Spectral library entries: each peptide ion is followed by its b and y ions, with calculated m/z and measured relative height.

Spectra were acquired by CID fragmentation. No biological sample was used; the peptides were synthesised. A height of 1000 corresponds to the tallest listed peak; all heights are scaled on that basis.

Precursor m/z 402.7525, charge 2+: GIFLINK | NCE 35
m/z: 171.113 | int: 7 | annotation: b2+
m/z: 244.166 | int: 21 | annotation: y4++
m/z: 318.181 | int: 673 | annotation: b3+
m/z: 374.240 | int: 360 | annotation: y3+
m/z: 374.242 | int: 360 | annotation: y6++
m/z: 431.265 | int: 210 | annotation: b4+
m/z: 487.324 | int: 315 | annotation: y4+
m/z: 544.349 | int: 103 | annotation: b5+
m/z: 634.392 | int: 1000 | annotation: y5+
m/z: 658.392 | int: 30 | annotation: b6+
m/z: 747.476 | int: 1 | annotation: y6+

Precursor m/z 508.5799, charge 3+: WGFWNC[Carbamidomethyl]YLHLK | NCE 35
m/z: 147.113 | int: 19 | annotation: y1+
m/z: 199.132 | int: 40 | annotation: y3++
m/z: 244.108 | int: 122 | annotation: b2+
m/z: 255.674 | int: 29 | annotation: y4++
m/z: 260.197 | int: 121 | annotation: y2+
m/z: 337.205 | int: 159 | annotation: y5++
m/z: 391.176 | int: 95 | annotation: b3+
m/z: 397.256 | int: 147 | annotation: y3+
m/z: 417.221 | int: 375 | annotation: y6++
m/z: 474.242 | int: 950 | annotation: y7++
m/z: 510.340 | int: 88 | annotation: y4+
m/z: 567.282 | int: 502 | annotation: y8++
m/z: 577.256 | int: 31 | annotation: b4+
m/z: 632.771 | int: 116 | annotation: b9++
m/z: 640.816 | int: 919 | annotation: y9++
m/z: 669.327 | int: 1000 | annotation: y10++
m/z: 673.403 | int: 299 | annotation: y5+
m/z: 689.313 | int: 950 | annotation: b10++
m/z: 691.299 | int: 49 | annotation: b5+
m/z: 833.434 | int: 94 | annotation: y6+
m/z: 851.329 | int: 31 | annotation: b6+
m/z: 947.477 | int: 31 | annotation: y7+
m/z: 1014.393 | int: 14 | annotation: b7+
m/z: 1133.556 | int: 5 | annotation: y8+
m/z: 1264.536 | int: 3 | annotation: b9+

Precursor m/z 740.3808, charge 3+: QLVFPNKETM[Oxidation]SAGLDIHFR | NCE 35
m/z: 230.127 | int: 18 | annotation: y3++
m/z: 242.150 | int: 108 | annotation: b2+
m/z: 286.669 | int: 44 | annotation: y4++
m/z: 322.187 | int: 126 | annotation: y2+
m/z: 341.218 | int: 132 | annotation: b3+
m/z: 344.182 | int: 81 | annotation: y5++
m/z: 414.242 | int: 20 | annotation: b7++
m/z: 429.235 | int: 114 | annotation: y7++
m/z: 459.246 | int: 142 | annotation: y3+
m/z: 488.287 | int: 98 | annotation: b4+
m/z: 508.270 | int: 84 | annotation: y9++
m/z: 529.287 | int: 60 | annotation: b9++
m/z: 572.330 | int: 277 | annotation: y4+
m/z: 581.787 | int: 128 | annotation: y10++
m/z: 585.340 | int: 77 | annotation: b5+
m/z: 632.311 | int: 135 | annotation: y11++
m/z: 646.321 | int: 110 | annotation: b11++
m/z: 687.357 | int: 341 | annotation: y5+
m/z: 696.832 | int: 140 | annotation: y12++
m/z: 699.382 | int: 218 | annotation: b6+
m/z: 710.350 | int: 274 | annotation: b13++
m/z: 760.880 | int: 101 | annotation: y13++
m/z: 800.441 | int: 234 | annotation: y6+
m/z: 824.406 | int: 120 | annotation: b15++
m/z: 827.477 | int: 13 | annotation: b7+
m/z: 857.463 | int: 614 | annotation: y7+
m/z: 866.428 | int: 909 | annotation: y15++
m/z: 880.948 | int: 83 | annotation: b16++
m/z: 928.500 | int: 193 | annotation: y8+
m/z: 939.962 | int: 1000 | annotation: y16++
m/z: 956.520 | int: 42 | annotation: b8+
m/z: 989.496 | int: 736 | annotation: y17++
m/z: 1015.532 | int: 131 | annotation: y9+
m/z: 1023.012 | int: 280 | annotation: b18++
m/z: 1046.038 | int: 216 | annotation: y18++
m/z: 1057.568 | int: 55 | annotation: b9+
m/z: 1162.567 | int: 28 | annotation: y10+
m/z: 1204.603 | int: 31 | annotation: b10+
m/z: 1263.615 | int: 14 | annotation: y11+
m/z: 1291.635 | int: 6 | annotation: b11+
m/z: 1392.658 | int: 11 | annotation: y12+
m/z: 1419.694 | int: 11 | annotation: b13+
m/z: 1532.778 | int: 4 | annotation: b14+
m/z: 1760.889 | int: 9 | annotation: b16+

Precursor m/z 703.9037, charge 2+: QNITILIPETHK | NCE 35
m/z: 243.109 | int: 48 | annotation: b2+
m/z: 284.172 | int: 39 | annotation: y2+
m/z: 356.193 | int: 57 | annotation: b3+
m/z: 385.219 | int: 890 | annotation: y3+
m/z: 419.245 | int: 44 | annotation: y7++
m/z: 457.241 | int: 62 | annotation: b4+
m/z: 514.262 | int: 69 | annotation: y4+
m/z: 526.311 | int: 69 | annotation: y9++
m/z: 570.325 | int: 95 | annotation: b5+
m/z: 611.315 | int: 647 | annotation: y5+
m/z: 630.851 | int: 150 | annotation: b11++
m/z: 683.409 | int: 134 | annotation: b6+
m/z: 724.399 | int: 162 | annotation: y6+
m/z: 796.493 | int: 96 | annotation: b7+
m/z: 837.483 | int: 330 | annotation: y7+
m/z: 893.545 | int: 41 | annotation: b8+
m/z: 950.567 | int: 96 | annotation: y8+
m/z: 1022.588 | int: 1000 | annotation: b9+
m/z: 1051.615 | int: 116 | annotation: y9+
m/z: 1164.699 | int: 64 | annotation: y10+
m/z: 1260.695 | int: 136 | annotation: b11+
m/z: 1278.742 | int: 36 | annotation: y11+

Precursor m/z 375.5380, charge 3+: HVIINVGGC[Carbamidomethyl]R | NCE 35
m/z: 119.071 | int: 1 | annotation: b2++
m/z: 168.078 | int: 6 | annotation: y2++
m/z: 175.119 | int: 49 | annotation: y1+
m/z: 196.589 | int: 38 | annotation: y3++
m/z: 225.100 | int: 191 | annotation: y4++
m/z: 232.155 | int: 27 | annotation: b4++
m/z: 237.135 | int: 5 | annotation: b2+
m/z: 274.634 | int: 136 | annotation: y5++
m/z: 289.176 | int: 99 | annotation: b5++
m/z: 331.656 | int: 45 | annotation: y6++
m/z: 335.150 | int: 51 | annotation: y2+
m/z: 338.711 | int: 882 | annotation: b6++
m/z: 350.219 | int: 45 | annotation: b3+
m/z: 367.221 | int: 462 | annotation: b7++
m/z: 388.198 | int: 8 | annotation: y7++
m/z: 392.171 | int: 352 | annotation: y3+
m/z: 395.732 | int: 17 | annotation: b8++
m/z: 444.740 | int: 5 | annotation: y8++
m/z: 449.193 | int: 1000 | annotation: y4+
m/z: 463.303 | int: 62 | annotation: b4+
m/z: 494.274 | int: 7 | annotation: y9++
m/z: 548.261 | int: 81 | annotation: y5+
m/z: 577.346 | int: 536 | annotation: b5+
m/z: 662.304 | int: 6 | annotation: y6+
m/z: 676.414 | int: 75 | annotation: b6+
m/z: 733.436 | int: 2 | annotation: b7+
m/z: 775.388 | int: 1 | annotation: y7+
m/z: 790.457 | int: 1 | annotation: b8+